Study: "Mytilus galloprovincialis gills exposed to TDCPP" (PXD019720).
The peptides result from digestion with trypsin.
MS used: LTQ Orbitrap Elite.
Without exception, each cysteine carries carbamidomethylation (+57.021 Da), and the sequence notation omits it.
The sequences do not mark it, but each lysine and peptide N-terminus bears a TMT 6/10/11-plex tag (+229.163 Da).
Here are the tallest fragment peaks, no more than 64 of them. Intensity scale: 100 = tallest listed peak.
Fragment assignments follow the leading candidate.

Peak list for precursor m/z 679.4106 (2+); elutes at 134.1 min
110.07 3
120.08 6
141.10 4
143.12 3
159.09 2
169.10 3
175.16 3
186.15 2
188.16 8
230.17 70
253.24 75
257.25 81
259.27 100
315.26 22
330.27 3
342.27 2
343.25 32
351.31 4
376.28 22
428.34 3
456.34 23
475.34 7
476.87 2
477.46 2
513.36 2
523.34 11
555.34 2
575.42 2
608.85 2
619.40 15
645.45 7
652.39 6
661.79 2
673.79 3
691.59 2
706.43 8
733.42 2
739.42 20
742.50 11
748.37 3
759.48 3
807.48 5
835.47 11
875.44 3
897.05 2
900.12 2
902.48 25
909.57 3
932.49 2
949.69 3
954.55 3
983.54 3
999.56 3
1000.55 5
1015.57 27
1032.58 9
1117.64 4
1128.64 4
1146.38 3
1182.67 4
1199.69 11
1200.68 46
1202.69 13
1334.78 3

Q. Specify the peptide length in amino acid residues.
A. Residue count: 7.

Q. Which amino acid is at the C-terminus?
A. Lysine, symbol K.

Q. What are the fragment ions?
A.
- 376.28: y1
- 523.34: y2
- 652.39: y3
- 739.42: y4
- 902.48: y5
- 1015.57: y6
- 343.25: b1
- 456.34: b2
- 619.40: b3
- 706.43: b4
- 835.47: b5
- 315.26: a1
- 428.34: a2
- 807.48: a5
- 120.08: immonium F
- 230.17: cleaved tag

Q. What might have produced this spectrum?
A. IIYSEFK
Reliability: 98%

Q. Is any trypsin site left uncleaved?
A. Missed cleavages: none.